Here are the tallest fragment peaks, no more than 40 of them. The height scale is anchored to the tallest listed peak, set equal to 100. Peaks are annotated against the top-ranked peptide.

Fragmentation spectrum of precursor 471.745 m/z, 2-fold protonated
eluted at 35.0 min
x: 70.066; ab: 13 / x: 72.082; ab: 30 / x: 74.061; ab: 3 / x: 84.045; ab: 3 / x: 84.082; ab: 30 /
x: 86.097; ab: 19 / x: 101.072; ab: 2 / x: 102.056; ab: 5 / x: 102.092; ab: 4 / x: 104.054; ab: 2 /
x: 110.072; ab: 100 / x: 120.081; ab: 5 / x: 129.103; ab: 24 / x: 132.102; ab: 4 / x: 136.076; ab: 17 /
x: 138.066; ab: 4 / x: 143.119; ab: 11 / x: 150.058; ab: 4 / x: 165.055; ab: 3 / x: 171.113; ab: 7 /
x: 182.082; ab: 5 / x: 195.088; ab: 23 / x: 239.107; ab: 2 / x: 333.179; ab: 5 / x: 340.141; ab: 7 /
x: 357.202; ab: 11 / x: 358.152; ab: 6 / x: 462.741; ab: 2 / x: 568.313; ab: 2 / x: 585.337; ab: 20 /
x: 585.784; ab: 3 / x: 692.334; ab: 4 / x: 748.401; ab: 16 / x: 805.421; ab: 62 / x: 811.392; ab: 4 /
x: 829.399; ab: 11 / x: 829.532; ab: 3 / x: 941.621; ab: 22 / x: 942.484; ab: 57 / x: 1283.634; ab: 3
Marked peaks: y1 (132.102), y5 (585.337), y6 (748.401), y7 (805.421), b2 (195.088), b3 (358.152), b7 (811.392), y5-NH3 (568.313), b3-H2O (340.141), parent-H2O++ (462.741), parent (942.484), imm(P) (70.066), imm(E-H2O) (84.045), imm(L/I) (86.097), imm(E) (102.056), imm(H) (110.072), imm(Y) (136.076)
Match: HGYPREAL
Assignment confidence: high, 98%
Monoisotopic mass: 941.4719 Da; Observed mass: 941.475 Da; Residues the ladder does not order: P4-A7

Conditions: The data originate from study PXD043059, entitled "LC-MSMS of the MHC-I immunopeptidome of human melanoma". The specimen is from Homo sapiens. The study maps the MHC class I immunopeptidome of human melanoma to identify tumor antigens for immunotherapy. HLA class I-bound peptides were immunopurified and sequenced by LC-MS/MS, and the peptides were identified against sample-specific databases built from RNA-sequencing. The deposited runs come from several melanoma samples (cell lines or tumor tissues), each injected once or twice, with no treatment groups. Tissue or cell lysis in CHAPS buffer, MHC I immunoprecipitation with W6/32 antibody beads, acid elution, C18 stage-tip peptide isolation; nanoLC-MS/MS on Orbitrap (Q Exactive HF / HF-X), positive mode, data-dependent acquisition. Recorded for this sample: extract: MHC class I immunoprecipitated peptides. No digest: the peptides were measured without adding a protease.